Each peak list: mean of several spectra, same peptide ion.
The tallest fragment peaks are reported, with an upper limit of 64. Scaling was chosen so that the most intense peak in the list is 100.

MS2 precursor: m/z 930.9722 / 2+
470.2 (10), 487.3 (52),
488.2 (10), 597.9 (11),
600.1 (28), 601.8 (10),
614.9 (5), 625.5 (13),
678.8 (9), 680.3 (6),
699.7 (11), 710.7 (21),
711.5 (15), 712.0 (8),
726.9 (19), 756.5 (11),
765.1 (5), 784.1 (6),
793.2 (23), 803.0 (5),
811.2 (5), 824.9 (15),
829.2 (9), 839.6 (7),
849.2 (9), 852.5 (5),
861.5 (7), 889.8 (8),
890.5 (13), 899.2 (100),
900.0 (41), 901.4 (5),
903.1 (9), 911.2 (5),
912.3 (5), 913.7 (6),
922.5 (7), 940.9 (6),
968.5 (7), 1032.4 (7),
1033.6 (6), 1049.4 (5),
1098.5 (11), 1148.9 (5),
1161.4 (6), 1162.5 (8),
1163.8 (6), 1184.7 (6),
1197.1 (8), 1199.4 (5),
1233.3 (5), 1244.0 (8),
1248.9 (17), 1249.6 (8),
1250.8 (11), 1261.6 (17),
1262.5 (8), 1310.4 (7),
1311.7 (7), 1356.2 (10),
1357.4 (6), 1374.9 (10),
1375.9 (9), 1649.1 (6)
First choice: VILDGDSEEM[+15.9949]GVIPSKR
Estimated confidence: 99%
Formula: C78H133N21O29S | Monoisotopic mass: 1859.9299 Da | Explained intensity: 26% | Protein: Disks large homolog 2 (Dlg2, Q63622) | Position in protein: 584-600 | Protein's organism: Rattus norvegicus
Identified fragments:
- 487.3: y4
- 1248.9: y11
- 1261.6: b12
- 824.9: y15(2+)
- 699.7: y6
- 756.5: y7
- 488.2: y4 13C
- 470.2: a5 or y4-17
- 1374.9: b13
- 1375.9: b13 13C
- 829.2: b8
- 1162.5: b11
- 1262.5: b12 13C
- 1032.4: y9

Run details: The sample is from Rattus norvegicus. For these spectra the fragmentation method was CID. Fragment m/z values are accurate only to about 0.5.